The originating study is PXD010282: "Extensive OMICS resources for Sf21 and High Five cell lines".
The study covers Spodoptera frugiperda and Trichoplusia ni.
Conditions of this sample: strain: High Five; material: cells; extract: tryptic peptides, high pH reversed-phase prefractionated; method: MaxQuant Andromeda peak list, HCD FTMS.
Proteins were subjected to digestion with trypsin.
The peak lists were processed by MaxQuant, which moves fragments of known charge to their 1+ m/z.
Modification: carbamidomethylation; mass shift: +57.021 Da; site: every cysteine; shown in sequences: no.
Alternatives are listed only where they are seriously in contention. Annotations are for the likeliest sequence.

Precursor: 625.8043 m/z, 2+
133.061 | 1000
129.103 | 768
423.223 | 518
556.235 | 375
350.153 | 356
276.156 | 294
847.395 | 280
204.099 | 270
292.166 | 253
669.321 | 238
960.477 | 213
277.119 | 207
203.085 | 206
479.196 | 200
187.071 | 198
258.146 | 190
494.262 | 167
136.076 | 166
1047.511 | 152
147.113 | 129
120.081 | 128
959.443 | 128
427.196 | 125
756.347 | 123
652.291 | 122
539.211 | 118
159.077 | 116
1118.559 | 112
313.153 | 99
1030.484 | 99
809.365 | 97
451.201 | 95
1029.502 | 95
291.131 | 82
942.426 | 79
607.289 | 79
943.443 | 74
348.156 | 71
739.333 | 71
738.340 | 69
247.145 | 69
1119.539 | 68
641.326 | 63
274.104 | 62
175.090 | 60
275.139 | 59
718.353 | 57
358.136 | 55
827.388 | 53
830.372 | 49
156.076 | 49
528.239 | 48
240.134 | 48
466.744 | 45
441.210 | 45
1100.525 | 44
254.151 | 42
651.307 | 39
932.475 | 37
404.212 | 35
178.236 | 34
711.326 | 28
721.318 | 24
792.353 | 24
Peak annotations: y1+ +N = 133.061 | y2+ +A = 204.099 | y3+ +S = 291.131 | y4+ +L = 404.212 | y9+ = 959.443 | b2+ +YK = 292.166 | b6+ = 718.353 | b7+ +E = 847.395 | b8+ +L = 960.477 | b9+ +S = 1047.511 | b10+ +A = 1118.559 | y2-NH3+ = 187.071 | y3-NH3+ = 274.104 | y9-NH3+ = 942.426 | b2-NH3+ = 275.139 | b7-NH3+ = 830.372 | b9-H2O+ = 1029.502 | b9-NH3+ = 1030.484 | int(PTN) = 313.153 | int(NNE) = 358.136 | int(PTNN) = 427.196 | int(PTNNE) = 556.235 | int(PTNNEL) = 669.321 | imm(Y) = 136.076
Best candidate: YKPTNNELSAN (secure)
Formula: C53H83N15O20
Precursor error: +0.1 ppm
Explained intensity: 46%
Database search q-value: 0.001
Stretches of unproven order: Y1-K2, P3-N6